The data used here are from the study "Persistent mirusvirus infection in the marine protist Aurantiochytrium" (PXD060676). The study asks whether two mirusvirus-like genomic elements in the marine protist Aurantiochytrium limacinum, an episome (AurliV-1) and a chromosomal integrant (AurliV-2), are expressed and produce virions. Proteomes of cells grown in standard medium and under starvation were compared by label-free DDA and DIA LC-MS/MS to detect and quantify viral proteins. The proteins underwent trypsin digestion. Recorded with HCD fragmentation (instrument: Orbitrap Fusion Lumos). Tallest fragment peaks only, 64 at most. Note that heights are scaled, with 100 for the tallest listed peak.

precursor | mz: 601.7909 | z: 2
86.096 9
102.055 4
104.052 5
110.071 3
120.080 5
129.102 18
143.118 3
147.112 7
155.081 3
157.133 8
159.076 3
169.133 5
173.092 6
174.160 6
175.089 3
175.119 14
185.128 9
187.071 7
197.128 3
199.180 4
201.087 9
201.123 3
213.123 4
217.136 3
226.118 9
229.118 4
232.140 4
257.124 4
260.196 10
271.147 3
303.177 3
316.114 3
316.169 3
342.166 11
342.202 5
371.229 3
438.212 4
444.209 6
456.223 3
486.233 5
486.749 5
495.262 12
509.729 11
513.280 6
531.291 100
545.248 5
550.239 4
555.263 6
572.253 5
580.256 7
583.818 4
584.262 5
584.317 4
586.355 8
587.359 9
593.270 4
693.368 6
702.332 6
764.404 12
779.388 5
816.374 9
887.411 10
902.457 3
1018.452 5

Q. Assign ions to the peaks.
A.
y1: 175.119
y4: 555.263
y5: 702.332
y6: 816.374
y7: 887.411
y7²⁺: 444.209
y8: 1018.452
y8²⁺: 509.729
y9²⁺: 545.248
b2: 185.128
b3: 316.169
a2: 157.133
immonium L/I: 86.096
immonium E: 102.055
immonium M: 104.052
immonium H: 110.071
immonium F: 120.080

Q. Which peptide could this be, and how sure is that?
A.
1) LAMANFNHER (prob. 0.99)

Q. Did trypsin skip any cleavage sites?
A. Missed sites: 0.

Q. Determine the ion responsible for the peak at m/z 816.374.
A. What appears at m/z 816.374 is y6, namely the last 6 residues (NFNHER), charge 1+.

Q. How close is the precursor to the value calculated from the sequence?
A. The calculated value is m/z 601.7904, and the resulting error is +0.8 ppm.

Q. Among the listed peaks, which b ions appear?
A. b2 and b3.